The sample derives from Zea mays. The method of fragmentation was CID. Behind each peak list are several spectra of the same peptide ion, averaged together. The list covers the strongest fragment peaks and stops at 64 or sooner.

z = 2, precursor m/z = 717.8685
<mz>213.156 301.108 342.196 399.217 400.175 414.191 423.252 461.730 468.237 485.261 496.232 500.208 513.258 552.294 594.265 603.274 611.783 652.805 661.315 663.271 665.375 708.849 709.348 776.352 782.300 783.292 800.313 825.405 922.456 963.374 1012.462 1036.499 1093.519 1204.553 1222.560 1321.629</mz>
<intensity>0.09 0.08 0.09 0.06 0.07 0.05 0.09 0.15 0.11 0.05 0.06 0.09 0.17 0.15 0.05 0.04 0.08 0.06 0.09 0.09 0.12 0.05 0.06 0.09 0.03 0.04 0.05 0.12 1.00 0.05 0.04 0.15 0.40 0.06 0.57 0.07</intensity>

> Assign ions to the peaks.
423.252 → y3 +YIK
552.294 → y4 +E
665.375 → y5 +L
825.405 → y6 +C(cam)
922.456 → y7 +P
461.730 → y7++
1036.499 → y8 +N
1093.519 → y9 +G
1222.560 → y10 +E
611.783 → y10++
1321.629 → y11 +V
661.315 → y11++
213.156 → b2 +IV
342.196 → b3 +E
399.217 → b4 +G
513.258 → b5 +N
1012.462 → b9
1204.553 → y10-H2O
603.274 → y10-NH3++
652.805 → y11-NH3++
496.232 → b5-NH3
485.261 → a5
708.849 → prec-H2O++
709.348 → prec-NH3++
301.108 → internal EGN
400.175 → internal VEGN
500.208 → internal PC(cam)LE
663.271 → internal PC(cam)LEY
776.352 → internal PC(cam)LEYI

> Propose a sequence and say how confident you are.
IVEGNPC(cam)LEYIK 0.99

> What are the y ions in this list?
y3, y4, y5, y6, y7, y8, y9, y10 and y11.

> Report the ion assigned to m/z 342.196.
m/z: 342.196 | Ion: b3 | Description: the first 3 residues (IVE), charge 1+